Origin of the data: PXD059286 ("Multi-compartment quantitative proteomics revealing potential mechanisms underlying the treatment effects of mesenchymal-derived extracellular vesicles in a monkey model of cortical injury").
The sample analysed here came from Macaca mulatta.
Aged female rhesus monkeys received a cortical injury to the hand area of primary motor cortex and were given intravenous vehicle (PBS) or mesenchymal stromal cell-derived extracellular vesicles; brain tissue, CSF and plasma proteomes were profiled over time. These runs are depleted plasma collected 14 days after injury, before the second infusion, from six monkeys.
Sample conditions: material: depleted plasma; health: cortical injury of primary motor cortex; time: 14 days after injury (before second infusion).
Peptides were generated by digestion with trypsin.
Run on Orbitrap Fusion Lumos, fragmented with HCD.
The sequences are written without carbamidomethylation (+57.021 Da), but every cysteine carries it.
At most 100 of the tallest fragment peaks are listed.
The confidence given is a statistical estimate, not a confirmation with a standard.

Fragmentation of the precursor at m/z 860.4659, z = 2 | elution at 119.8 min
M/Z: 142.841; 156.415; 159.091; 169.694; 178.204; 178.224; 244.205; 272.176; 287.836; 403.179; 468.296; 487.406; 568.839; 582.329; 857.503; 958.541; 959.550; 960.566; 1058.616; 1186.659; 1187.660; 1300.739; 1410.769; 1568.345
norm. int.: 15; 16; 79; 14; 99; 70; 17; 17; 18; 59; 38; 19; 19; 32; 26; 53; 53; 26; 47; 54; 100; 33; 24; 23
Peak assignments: y4 = 468.30 | y5 +N = 582.33 | y7 +FK = 857.50 | y8 +T = 958.54 | y10 +EV = 1186.66 | b3-H2O = 403.18 | imm. W = 159.09 | y8 iso1 = 959.55
Putative IDs:
1. FSWIEVTFKNPPVR (fairly high)
Mods: none
Precursor mass error: +1.6 ppm
Cleavages seen: 5 of 13
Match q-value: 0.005
Specificity: one end was not made by the enzyme
Stretches of unproven order: F1-I4, E5-V6, F8-K9, P11-R14